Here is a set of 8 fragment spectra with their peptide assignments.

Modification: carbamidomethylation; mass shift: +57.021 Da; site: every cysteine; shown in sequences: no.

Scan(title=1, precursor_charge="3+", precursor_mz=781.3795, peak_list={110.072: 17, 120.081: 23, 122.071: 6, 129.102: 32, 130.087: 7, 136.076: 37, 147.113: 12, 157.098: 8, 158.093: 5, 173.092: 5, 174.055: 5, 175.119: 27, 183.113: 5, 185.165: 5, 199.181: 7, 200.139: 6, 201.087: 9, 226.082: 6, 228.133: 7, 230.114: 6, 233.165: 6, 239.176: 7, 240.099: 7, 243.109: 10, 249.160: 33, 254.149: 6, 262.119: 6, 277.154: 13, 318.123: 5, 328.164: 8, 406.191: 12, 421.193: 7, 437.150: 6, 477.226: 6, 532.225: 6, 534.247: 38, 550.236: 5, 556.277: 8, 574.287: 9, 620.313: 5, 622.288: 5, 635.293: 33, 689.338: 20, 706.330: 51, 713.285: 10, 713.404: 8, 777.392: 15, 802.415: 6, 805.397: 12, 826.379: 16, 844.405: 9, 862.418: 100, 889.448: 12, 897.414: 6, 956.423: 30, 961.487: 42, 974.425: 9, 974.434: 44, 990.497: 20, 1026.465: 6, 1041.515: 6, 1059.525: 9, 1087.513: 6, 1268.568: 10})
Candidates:
  YIECFIAEQNLVGVATGAACR (99%)
Observed mass: 2341.117 Da; Residues whose order the peaks leave open: Y1-I2, C4-I6, Q9-N10, A18-C20
Annotation: 862.418 -> y9, 706.330 -> y7, 961.487 -> y10, 534.247 -> y5, 136.076 -> immonium Y, 635.293 -> y6, 249.160 -> a2, 129.102 -> internal VG-CO, 175.119 -> y1, 120.081 -> immonium F, 826.379 -> b6, 277.154 -> b2, 406.191 -> b3, 805.397 -> y8, 243.109 -> internal QN, 1268.568 -> b10, 201.087 -> internal AE, 844.405 -> y9-H2O, 157.098 -> internal VG, 228.133 -> internal NL, 421.193 -> internal CFI, 477.226 -> y4, 200.139 -> internal NL-CO, 437.150 -> internal ECF, 1026.465 -> b8, 897.414 -> b7, 230.114 -> internal ATG, 173.092 -> internal AT, 158.093 -> y1-NH3, 550.236 -> internal IECF, 318.123 -> y2-NH3

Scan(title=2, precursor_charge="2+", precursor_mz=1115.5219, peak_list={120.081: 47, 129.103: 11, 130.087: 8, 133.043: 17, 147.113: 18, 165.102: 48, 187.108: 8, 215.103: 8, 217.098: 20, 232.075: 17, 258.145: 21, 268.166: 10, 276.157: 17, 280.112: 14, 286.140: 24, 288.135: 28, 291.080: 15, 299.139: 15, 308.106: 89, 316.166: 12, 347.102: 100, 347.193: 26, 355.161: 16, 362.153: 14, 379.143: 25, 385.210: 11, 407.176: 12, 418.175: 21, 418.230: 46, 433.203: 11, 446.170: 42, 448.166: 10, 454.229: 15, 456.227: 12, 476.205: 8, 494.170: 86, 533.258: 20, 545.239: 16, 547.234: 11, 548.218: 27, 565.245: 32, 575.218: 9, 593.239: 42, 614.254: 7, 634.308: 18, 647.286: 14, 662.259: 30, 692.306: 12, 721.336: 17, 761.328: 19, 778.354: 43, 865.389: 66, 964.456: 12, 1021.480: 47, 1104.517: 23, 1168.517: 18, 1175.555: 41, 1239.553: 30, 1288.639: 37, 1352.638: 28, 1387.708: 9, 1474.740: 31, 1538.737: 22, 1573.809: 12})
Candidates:
  FCADVVSVLAM[Oxidation]GVSGSTDAAEK (99%)
Observed mass: 2229.029 Da; Residues whose order the peaks leave open: F1-C2, S7-V8
Annotation: 347.102 -> internal CAD, 308.106 -> b2, 494.170 -> b4, 865.389 -> y9, 1021.480 -> y11, 120.081 -> immonium F, 418.230 -> y4, 778.354 -> y8, 593.239 -> b5, 446.170 -> internal CADV, 1175.555 -> y13-CH4SO, 1288.639 -> y14-CH4SO, 565.245 -> a5, 1474.740 -> y16-CH4SO, 1239.553 -> y13, 1352.638 -> y14, 347.193 -> y3, 379.143 -> b3, 286.140 -> internal ADV, 1104.517 -> y12-CH4SO, 1538.737 -> y16, 258.145 -> y2-H2O, 533.258 -> y5, 761.328 -> b7-H2O, 634.308 -> y6, 1168.517 -> y12, 147.113 -> y1, 276.157 -> y2, 232.075 -> internal CA, 133.043 -> immonium C(cam), 721.336 -> y7, 280.112 -> a2, 1573.809 -> y17-CH4SO, 964.456 -> y10, 692.306 -> b6, 385.210 -> internal ADVV, 129.103 -> y1-H2O, 1387.708 -> y15-CH4SO, 187.108 -> internal VS, 130.087 -> y1-NH3, 215.103 -> internal DV

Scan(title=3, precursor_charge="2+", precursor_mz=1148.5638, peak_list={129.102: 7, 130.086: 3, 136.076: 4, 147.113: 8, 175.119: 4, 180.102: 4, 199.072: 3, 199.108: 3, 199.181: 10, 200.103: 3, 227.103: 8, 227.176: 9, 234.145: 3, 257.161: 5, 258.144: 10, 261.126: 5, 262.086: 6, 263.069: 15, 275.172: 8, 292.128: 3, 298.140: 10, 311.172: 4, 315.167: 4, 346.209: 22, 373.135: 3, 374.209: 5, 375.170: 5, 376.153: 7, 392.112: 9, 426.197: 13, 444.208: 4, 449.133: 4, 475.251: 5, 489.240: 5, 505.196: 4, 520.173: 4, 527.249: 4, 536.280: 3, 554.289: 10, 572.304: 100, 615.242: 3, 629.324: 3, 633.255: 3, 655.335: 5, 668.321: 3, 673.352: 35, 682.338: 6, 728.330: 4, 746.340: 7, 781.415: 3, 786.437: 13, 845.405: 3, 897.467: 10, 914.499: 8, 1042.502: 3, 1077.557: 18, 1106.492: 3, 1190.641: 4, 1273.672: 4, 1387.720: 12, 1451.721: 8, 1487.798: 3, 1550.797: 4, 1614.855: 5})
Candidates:
  LLM[Oxidation]DEGAVNM[Oxidation]IYQLTPEAQK (99%)
Observed mass: 2295.113 Da; Residues whose order the peaks leave open: E5-A7, N9-M10
Annotation: 572.304 -> y5, 673.352 -> y6, 346.209 -> y3, 1077.557 -> y9, 263.069 -> internal M[Oxidation]D, 426.197 -> internal PEAQ, 786.437 -> y7, 1387.720 -> y12-CH4SO, 554.289 -> y5-H2O, 298.140 -> internal PEA, 897.467 -> y8-NH3, 199.181 -> a2, 258.144 -> y2-NH3, 392.112 -> internal M[Oxidation]DE, 227.176 -> b2, 227.103 -> internal PE, 914.499 -> y8, 147.113 -> y1, 1451.721 -> y12, 275.172 -> y2, 376.153 -> internal LM[Oxidation]D, 746.340 -> b7, 129.102 -> y1-H2O, 682.338 -> b7-CH4SO, 262.086 -> internal NM[Oxidation], 1614.855 -> y15-CH4SO, 257.161 -> y2-H2O, 475.251 -> y4, 655.335 -> y6-H2O, 489.240 -> b4, 374.209 -> b3, 375.170 -> internal NM[Oxidation]I, 261.126 -> internal LM[Oxidation], 728.330 -> b7-H2O, 505.196 -> internal LM[Oxidation]DE, 1550.797 -> y13, 136.076 -> immonium Y, 1190.641 -> y10, 1273.672 -> y11-CH4SO, 449.133 -> internal M[Oxidation]DEG, 130.086 -> y1-NH3, 200.103 -> internal AQ, 292.128 -> internal YQ, 1106.492 -> b10, 199.108 -> internal TP, 781.415 -> b8-CH4SO, 373.135 -> internal DEGA, 845.405 -> b8

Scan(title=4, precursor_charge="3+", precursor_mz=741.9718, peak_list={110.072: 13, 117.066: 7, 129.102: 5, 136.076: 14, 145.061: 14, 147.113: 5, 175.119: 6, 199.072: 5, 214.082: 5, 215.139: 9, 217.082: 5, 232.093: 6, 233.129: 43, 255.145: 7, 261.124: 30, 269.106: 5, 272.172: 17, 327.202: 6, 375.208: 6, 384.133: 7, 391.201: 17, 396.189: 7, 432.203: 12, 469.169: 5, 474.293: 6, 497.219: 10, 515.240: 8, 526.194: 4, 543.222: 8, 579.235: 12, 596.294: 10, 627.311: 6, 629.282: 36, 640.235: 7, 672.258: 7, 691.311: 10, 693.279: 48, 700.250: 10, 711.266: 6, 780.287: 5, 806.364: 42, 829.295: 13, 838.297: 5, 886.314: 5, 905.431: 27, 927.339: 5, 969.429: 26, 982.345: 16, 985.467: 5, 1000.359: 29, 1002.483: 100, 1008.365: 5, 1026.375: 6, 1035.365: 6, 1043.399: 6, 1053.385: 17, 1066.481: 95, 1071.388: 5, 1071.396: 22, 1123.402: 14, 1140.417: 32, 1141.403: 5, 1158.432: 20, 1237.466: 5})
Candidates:
  SGSESDHEGNASPYLNM[Oxidation]CPR (99%)
Observed mass: 2222.894 Da; Residues whose order the peaks leave open: S1-G2, E4-H7
Annotation: 1002.483 -> y8-CH4SO, 1066.481 -> y8, 693.279 -> y5, 233.129 -> internal PY-CO, 806.364 -> y6, 629.282 -> y5-CH4SO, 1140.417 -> b12-H2O, 261.124 -> internal PY, 1000.359 -> b10, 905.431 -> y7-CH4SO, 969.429 -> y7, 1071.396 -> b11, 1158.432 -> b12, 1053.385 -> b11-H2O, 272.172 -> y2, 982.345 -> b10-H2O, 136.076 -> immonium Y, 145.061 -> b2, 829.295 -> b8, 110.072 -> immonium H, 579.235 -> y4, 432.203 -> y3, 700.250 -> b7, 515.240 -> y4-CH4SO, 117.066 -> a2, 672.258 -> a7, 255.145 -> y2-NH3, 1043.399 -> a11, 175.119 -> y1, 232.093 -> b3, 217.082 -> internal SE, 199.072 -> internal SE-H2O, 1141.403 -> b12-NH3, 214.082 -> b3-H2O, 469.169 -> internal ESDH, 886.314 -> b9, 1237.466 -> b13-H2O

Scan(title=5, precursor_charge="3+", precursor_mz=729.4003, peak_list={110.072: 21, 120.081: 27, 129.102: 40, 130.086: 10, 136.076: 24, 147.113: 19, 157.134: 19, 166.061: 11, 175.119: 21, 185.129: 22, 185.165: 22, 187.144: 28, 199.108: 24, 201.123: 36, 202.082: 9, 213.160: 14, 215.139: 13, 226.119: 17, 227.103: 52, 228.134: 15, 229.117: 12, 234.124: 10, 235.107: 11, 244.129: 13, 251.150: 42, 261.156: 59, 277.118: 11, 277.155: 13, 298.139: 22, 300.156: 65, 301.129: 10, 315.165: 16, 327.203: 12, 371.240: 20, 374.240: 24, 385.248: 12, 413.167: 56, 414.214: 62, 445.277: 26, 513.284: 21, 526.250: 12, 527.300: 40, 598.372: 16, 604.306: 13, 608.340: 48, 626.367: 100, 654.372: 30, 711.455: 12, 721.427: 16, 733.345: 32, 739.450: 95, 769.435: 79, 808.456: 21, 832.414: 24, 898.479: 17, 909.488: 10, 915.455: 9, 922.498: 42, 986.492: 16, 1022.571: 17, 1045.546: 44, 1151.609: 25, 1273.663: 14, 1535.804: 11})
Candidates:
  IHYLVLPEADINSIYALNK (99%)
Observed mass: 2185.179 Da; Residues whose order the peaks leave open: I1-H2, P7-D10
Annotation: 626.367 -> b5, 739.450 -> b6, 300.156 -> internal ADI, 414.214 -> b3, 261.156 -> y2, 413.167 -> internal PEAD, 227.103 -> internal PE, 608.340 -> y5, 251.150 -> b2, 922.498 -> y8, 129.102 -> y1-H2O, 527.300 -> b4, 201.123 -> internal SI, 445.277 -> y4, 1151.609 -> b10, 136.076 -> immonium Y, 374.240 -> y3, 199.108 -> internal PE-CO, 185.129 -> internal AL, 185.165 -> internal LV-CO, 298.139 -> internal PEA, 808.456 -> y7, 513.284 -> internal HYLV, 110.072 -> immonium H, 147.113 -> y1, 157.134 -> internal AL-CO, 598.372 -> a5, 315.165 -> internal INS, 721.427 -> y6, 228.134 -> internal IN, 213.160 -> internal LV, 244.129 -> y2-NH3, 277.155 -> internal YL, 229.117 -> internal DI, 711.455 -> a6, 526.250 -> internal PEADI, 235.107 -> internal YA, 301.129 -> internal HY, 130.086 -> y1-NH3, 202.082 -> internal NS

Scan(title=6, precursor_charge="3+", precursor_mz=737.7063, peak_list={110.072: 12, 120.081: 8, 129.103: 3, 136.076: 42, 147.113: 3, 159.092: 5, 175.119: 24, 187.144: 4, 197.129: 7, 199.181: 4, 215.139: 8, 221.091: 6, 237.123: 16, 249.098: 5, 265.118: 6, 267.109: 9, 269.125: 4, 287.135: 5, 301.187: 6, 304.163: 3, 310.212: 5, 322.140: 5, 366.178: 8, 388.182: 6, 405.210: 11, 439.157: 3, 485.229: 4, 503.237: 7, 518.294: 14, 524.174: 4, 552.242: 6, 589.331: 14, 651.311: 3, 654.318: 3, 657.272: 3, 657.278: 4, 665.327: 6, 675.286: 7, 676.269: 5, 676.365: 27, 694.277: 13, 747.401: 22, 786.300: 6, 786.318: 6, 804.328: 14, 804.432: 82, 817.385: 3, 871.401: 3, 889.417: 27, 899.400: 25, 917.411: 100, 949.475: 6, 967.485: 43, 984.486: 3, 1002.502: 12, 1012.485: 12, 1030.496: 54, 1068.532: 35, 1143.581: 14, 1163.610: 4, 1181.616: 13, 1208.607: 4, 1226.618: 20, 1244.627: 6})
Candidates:
  EHVHGDELILTYGASAITER (99%)
Observed mass: 2210.097 Da; Residues whose order the peaks leave open: E1-H2, G5-D6, Y12-G13
Annotation: 917.411 -> b8, 1030.496 -> b9, 967.485 -> y9, 136.076 -> immonium Y, 1068.532 -> y10, 676.365 -> y6, 889.417 -> a8, 899.400 -> b8-H2O, 175.119 -> y1, 747.401 -> y7, 1226.618 -> b11-H2O, 237.123 -> internal TY-CO, 589.331 -> y5, 1143.581 -> b10, 804.328 -> b7, 518.294 -> y4, 1181.616 -> y11, 1002.502 -> a9, 110.072 -> immonium H, 1012.485 -> b9-H2O, 405.210 -> y3, 267.109 -> b2, 366.178 -> b3, 215.139 -> internal LT, 675.286 -> b6, 197.129 -> internal LT-H2O, 503.237 -> b4, 388.182 -> y3-NH3, 221.091 -> internal YG, 786.318 -> b7-H2O, 1244.627 -> b11, 949.475 -> y9-H2O, 265.118 -> internal TY, 287.135 -> y2-NH3, 249.098 -> b2-H2O, 322.140 -> internal TYG, 485.229 -> b4-H2O, 187.144 -> internal LT-CO, 1163.610 -> y11-H2O, 304.163 -> y2, 439.157 -> internal HGDE, 657.272 -> b6-H2O

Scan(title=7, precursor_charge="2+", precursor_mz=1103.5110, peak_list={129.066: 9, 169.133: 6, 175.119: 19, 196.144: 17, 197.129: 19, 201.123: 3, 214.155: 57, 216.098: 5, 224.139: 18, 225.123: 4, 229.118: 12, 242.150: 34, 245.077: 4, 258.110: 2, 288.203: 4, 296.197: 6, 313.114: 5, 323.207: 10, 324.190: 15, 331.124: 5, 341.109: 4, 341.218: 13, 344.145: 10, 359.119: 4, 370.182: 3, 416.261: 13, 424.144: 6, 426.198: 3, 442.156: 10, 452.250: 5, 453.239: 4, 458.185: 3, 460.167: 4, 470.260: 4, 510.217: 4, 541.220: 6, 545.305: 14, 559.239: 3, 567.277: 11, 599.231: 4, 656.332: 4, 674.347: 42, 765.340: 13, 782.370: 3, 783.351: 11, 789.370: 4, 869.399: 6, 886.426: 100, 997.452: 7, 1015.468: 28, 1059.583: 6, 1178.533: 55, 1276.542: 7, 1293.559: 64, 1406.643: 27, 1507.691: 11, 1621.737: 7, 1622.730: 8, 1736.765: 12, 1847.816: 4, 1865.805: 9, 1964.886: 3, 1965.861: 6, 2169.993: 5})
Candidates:
  QIVEDNTIDYEPDEEQIR (99%)
Protein match: SFRICE_003987 (SFRICE_003987, A0A2H1VUL3); Observed mass: 2205.007 Da; Residues whose order the peaks leave open: Q1-I2
Annotation: 886.426 -> y7, 1293.559 -> y10, 214.155 -> a2, 1178.533 -> y9, 674.347 -> y5, 242.150 -> b2, 1015.468 -> y8, 1406.643 -> y11, 175.119 -> y1, 224.139 -> b2-H2O, 324.190 -> b3-NH3, 545.305 -> y4, 341.218 -> b3, 416.261 -> y3, 1736.765 -> y14, 229.118 -> internal VE, 1507.691 -> y12, 783.351 -> b7-NH3, 567.277 -> b5-H2O, 323.207 -> b3-H2O, 344.145 -> internal VED, 1865.805 -> y15, 1622.730 -> y13 13C, 997.452 -> y8-H2O, 1621.737 -> y13, 1276.542 -> y10-NH3, 869.399 -> y7-NH3, 331.124 -> internal DNT, 452.250 -> b4-H2O, 313.114 -> internal DNT-H2O, 216.098 -> internal NT, 288.203 -> y2, 341.109 -> internal EDN-H2O, 599.231 -> internal PDEEQ, 225.123 -> b2-NH3, 789.370 -> y6, 460.167 -> internal EDNT, 656.332 -> y5-H2O, 453.239 -> b4-NH3, 245.077 -> internal ED, 359.119 -> internal EDN, 470.260 -> b4, 1964.886 -> y16, 782.370 -> b7-H2O, 201.123 -> internal VE-CO, 458.185 -> internal VEDN, 258.110 -> internal EQ

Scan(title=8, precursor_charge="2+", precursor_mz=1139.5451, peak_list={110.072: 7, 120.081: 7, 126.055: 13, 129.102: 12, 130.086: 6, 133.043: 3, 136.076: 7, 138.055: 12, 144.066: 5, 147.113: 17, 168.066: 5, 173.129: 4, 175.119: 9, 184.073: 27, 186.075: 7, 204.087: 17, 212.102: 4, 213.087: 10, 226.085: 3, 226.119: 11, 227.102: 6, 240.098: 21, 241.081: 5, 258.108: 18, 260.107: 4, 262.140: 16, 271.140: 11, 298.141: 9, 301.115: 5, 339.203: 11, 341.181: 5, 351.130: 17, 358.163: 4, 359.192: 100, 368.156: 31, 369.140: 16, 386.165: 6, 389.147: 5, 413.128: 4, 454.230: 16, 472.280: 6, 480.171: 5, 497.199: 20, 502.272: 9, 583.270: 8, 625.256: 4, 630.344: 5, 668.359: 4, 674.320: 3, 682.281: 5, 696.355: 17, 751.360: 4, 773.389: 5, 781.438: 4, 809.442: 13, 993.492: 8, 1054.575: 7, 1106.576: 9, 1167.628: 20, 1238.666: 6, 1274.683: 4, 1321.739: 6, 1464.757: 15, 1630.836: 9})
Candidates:
  QQQEQGDPEAPQLDELIPDK (90%)
Observed mass: 2277.076 Da; Residues whose order the peaks leave open: Q1-D7, P8-E9, P11-L16
Annotation: 359.192 -> y3, 368.156 -> b3-NH3, 240.098 -> b2-NH3, 497.199 -> b4-NH3, 1167.628 -> y10, 696.355 -> internal PQLDEL, 147.113 -> y1, 262.140 -> y2, 454.230 -> internal PQLD, 1464.757 -> y13, 129.102 -> y1-H2O, 339.203 -> internal PQL, 298.141 -> internal PEA, 583.270 -> internal PQLDE, 386.165 -> internal QQE, 1238.666 -> y11, 130.086 -> y1-NH3, 472.280 -> y4, 301.115 -> internal QGD, 341.181 -> y3-H2O, 682.281 -> b6-NH3, 625.256 -> b5-NH3, 358.163 -> internal LDE

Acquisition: The study covers Spodoptera frugiperda and Trichoplusia ni. Digest: trypsin. Processing: isotope clusters collapsed and converted to charge 1; other peaks left as measured.